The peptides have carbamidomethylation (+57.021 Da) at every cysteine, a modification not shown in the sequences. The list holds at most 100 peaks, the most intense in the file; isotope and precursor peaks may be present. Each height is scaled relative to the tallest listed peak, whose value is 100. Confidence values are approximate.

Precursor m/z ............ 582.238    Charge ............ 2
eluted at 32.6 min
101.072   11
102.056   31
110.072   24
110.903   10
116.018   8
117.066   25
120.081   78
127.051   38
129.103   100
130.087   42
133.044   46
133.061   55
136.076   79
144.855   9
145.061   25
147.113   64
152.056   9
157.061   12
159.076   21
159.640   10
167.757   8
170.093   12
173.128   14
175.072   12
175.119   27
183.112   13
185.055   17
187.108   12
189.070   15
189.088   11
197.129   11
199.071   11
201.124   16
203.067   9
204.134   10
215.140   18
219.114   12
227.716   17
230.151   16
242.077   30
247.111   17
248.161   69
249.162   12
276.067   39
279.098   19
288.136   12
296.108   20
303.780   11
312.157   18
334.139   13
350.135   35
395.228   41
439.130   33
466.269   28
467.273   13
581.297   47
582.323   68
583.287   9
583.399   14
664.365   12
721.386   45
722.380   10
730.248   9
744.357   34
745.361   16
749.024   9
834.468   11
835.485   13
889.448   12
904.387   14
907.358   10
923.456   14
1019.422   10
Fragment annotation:
m/z 147.113: y1
m/z 248.161: y2
m/z 395.228: y3
m/z 466.269: y4
m/z 744.357: y6
m/z 904.387: y7
m/z 1019.422: y8
m/z 145.061: b2
m/z 129.103: y1-H2O
m/z 130.087: y1-NH3
m/z 230.151: y2-H2O
m/z 127.051: b2-H2O
m/z 242.077: b3-H2O
m/z 117.066: a2
m/z 334.139: internal-DAF
m/z 350.135: internal-YDA
m/z 439.130: internal-DCY
m/z 120.081: imm(F)
m/z 133.044: imm(C(cam))
m/z 136.076: imm(Y)
m/z 249.162: y2+i
m/z 467.273: y4+i
m/z 745.361: y6+i
Proposed peptide: GSDCYDAFTK (99%)
PTMs: only the fixed ones
Share of listed intensity explained: 50%
Cleavages seen: 7 of 9
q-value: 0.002
Organism: Drosophila melanogaster
Order not fixed by the main ion series: G1-S2, Y5-D6

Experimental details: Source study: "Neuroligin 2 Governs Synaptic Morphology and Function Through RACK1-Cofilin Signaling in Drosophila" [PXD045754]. Sampled organism(s): Drosophila melanogaster. Sample conditions: extract: affinity pull-down. Proteolysis: trypsin. Note that the data were acquired on Q Exactive with HCD fragmentation.